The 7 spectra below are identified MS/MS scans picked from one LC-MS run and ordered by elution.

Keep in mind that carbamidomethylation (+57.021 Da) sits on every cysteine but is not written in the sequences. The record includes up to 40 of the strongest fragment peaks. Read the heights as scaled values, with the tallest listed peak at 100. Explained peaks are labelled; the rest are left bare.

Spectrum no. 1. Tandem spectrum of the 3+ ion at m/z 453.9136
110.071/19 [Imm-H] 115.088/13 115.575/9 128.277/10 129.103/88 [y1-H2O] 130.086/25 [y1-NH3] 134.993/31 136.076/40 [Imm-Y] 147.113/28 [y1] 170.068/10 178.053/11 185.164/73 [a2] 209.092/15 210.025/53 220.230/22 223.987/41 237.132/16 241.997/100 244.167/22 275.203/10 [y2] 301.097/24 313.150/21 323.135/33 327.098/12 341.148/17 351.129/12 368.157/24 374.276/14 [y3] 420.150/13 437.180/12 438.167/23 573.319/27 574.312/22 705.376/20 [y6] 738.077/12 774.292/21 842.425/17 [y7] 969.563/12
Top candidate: VIAAYHTDDVKK - 90%

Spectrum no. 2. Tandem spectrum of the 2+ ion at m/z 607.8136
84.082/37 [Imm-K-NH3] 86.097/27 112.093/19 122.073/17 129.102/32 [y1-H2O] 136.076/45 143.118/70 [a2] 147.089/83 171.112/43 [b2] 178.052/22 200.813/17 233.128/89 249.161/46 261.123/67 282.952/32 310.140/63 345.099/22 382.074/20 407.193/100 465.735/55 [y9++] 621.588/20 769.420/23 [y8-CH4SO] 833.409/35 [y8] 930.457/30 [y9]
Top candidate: AVNPPNVM(ox)GATK - 90%

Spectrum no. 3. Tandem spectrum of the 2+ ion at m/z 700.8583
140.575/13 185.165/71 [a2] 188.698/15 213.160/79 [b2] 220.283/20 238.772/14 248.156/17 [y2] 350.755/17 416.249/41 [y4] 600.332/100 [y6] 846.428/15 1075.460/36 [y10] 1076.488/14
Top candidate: VLINDMDPSPATK - 90%

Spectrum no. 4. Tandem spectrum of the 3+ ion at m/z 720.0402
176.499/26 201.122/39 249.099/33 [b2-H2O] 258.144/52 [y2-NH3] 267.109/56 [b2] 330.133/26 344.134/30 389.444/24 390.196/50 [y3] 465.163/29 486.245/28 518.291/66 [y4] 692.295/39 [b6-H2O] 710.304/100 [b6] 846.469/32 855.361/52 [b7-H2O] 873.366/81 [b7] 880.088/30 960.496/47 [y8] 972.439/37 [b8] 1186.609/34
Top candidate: EHTDLNYVLIDDVIKDQK - 90%

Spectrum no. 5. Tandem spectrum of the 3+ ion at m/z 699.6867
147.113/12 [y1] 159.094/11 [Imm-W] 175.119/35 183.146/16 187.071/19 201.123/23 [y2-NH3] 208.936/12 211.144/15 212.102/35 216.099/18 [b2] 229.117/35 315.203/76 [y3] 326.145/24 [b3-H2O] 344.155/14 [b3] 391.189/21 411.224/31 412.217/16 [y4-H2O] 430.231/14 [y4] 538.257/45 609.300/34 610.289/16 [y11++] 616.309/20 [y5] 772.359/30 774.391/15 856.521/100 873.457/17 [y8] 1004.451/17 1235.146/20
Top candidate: NTQPLPNISQMSAVWDPAK - 90%

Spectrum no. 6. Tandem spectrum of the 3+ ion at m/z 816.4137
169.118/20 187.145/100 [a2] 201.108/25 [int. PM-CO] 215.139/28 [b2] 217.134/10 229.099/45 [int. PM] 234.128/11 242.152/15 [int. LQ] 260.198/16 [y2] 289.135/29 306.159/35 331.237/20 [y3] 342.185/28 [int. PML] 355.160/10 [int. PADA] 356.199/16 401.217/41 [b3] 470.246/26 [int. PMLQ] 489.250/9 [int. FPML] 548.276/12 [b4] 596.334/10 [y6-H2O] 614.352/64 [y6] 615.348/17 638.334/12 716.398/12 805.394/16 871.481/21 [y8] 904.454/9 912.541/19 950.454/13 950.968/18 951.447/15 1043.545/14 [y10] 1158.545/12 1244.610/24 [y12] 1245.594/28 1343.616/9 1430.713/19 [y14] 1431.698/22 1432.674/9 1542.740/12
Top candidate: TLWFPMLQSVSNGDEKPADALK - 90%

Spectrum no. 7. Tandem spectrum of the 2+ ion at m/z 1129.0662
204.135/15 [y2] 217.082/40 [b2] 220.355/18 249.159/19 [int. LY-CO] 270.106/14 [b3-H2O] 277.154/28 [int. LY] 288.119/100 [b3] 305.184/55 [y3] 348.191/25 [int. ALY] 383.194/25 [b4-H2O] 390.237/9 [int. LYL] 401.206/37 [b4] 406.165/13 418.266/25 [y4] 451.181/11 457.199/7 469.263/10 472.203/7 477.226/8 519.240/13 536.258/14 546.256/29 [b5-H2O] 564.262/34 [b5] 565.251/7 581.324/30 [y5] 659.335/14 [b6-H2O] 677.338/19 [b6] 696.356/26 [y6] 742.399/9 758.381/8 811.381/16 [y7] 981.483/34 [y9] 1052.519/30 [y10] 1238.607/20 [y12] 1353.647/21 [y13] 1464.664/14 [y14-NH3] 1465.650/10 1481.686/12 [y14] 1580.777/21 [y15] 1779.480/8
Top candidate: SEALYLVQDSVAGLDDYITGK - 99%

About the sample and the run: Origin (species): Streptococcus pneumoniae TIGR4. The study checks for ribosomal protein bL27 and its N-terminal processing in purified 70S ribosomes of Streptococcus pneumoniae. Ribosomes from wild-type TIGR4 are compared with those from a TIGR4 mutant lacking the Prp protease, one run each. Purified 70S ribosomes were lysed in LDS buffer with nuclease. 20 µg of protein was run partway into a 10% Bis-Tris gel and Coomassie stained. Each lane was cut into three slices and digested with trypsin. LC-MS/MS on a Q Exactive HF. Digestion: trypsin. The measurements were made on Q Exactive HF.